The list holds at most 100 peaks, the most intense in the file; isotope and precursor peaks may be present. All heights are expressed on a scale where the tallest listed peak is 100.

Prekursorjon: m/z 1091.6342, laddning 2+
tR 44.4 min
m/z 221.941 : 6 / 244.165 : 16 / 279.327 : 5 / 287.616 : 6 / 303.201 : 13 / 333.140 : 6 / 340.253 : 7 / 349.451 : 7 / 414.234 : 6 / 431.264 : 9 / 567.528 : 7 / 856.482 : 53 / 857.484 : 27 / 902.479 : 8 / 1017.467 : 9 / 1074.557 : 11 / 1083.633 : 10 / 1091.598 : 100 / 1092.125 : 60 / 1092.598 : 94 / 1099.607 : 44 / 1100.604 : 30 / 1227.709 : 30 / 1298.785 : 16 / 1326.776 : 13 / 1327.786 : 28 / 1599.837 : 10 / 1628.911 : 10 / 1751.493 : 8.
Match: LRSNLVTLSDKVPLSQQGVK (0.90)
Mods: none; Formula: C95H168N28O30; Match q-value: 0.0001; Protein: 3-oxo-5-alpha-steroid 4-dehydrogenase (LMXM_25_1770, E9AXQ9); Measured neutral mass: 2181.254 Da; Residues whose order the peaks leave open: L1-D10, P13-Q16, G18-K20
Assignments:
- y3, 303.201
- y4-NH3, 414.234
- y4, 431.264
- y8, 856.482
- y8 13C, 857.484
- y10, 1083.633
- b10, 1099.607
- b10 13C, 1100.604
- b11, 1227.709
- b12, 1326.776

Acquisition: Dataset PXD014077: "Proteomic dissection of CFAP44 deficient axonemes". Biological source: Leishmania mexicana MHOM/GT/2001/U1103. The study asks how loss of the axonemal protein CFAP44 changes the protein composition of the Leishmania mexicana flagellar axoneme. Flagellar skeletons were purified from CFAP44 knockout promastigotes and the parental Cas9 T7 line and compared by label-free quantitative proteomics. Experimental condition: strain: MHOM/GT/2001/U1103 Cas9 T7; material: flagellar skeletons (axonemes) of promastigotes; genotype: parental (Cas9 T7); extract: detergent- and salt-insoluble flagellar skeleton fraction. Protease for the digest: trypsin. The spectra come from Q Exactive, and fragmentation was by HCD.